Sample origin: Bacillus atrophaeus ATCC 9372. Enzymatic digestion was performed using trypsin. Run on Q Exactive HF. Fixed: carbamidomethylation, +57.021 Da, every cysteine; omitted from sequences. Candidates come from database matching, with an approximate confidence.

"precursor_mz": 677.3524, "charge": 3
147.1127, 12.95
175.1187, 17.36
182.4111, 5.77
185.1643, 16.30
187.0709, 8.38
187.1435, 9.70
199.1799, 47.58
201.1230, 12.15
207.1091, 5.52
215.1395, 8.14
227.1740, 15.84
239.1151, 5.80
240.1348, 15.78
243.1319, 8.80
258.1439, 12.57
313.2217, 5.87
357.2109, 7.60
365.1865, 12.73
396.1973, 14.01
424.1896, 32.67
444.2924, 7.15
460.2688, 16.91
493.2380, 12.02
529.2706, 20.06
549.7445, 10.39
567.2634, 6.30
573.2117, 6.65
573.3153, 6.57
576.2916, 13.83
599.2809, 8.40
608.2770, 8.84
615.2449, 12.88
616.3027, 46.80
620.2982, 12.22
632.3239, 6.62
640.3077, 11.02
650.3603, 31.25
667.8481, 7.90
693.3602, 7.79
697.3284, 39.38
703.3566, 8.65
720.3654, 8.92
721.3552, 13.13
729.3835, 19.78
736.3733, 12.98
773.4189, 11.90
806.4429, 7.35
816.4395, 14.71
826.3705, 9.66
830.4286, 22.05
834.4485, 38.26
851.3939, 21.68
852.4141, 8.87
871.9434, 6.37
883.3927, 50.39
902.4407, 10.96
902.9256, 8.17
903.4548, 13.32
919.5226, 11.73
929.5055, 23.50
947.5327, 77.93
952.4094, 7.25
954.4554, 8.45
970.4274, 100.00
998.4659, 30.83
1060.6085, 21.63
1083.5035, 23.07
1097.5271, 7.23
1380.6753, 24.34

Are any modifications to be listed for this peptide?
Modifications to report: none.

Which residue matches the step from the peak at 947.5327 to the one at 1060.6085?
Gap: 113.0758 | Match: leucine or isoleucine (L/I) | Residue mass: 113.0841

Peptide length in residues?
Residue count: 20.

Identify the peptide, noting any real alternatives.
LIGGTHAPSLISGEGFQSMK [confident, 99%]

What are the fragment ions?
147.11 (y1); 187.07 (int GE); 199.18 (a2); 201.12 (int SL); 227.17 (b2); 365.19 (y3); 493.24 (y4); 640.31 (y5); 650.36 (b7); 697.33 (y6); 806.44 (a9); 816.44 (b9-H2O); 826.37 (y7); 834.45 (b9); 883.39 (y8); 902.44 (y18²⁺); 929.51 (b10-H2O); 947.53 (b10); 952.41 (y9-H2O); 970.43 (y9); 1060.61 (b11); 1083.50 (y10); 1380.68 (y13)
Likely interfering peptide: GSIVFDYGNNIR, 2+, precursor 677.84. Ions: 175.12 (y1); 258.14 (b3); 357.21 (b4); 736.37 (y6); 851.39 (y7); 998.47 (y8); 1097.53 (y9)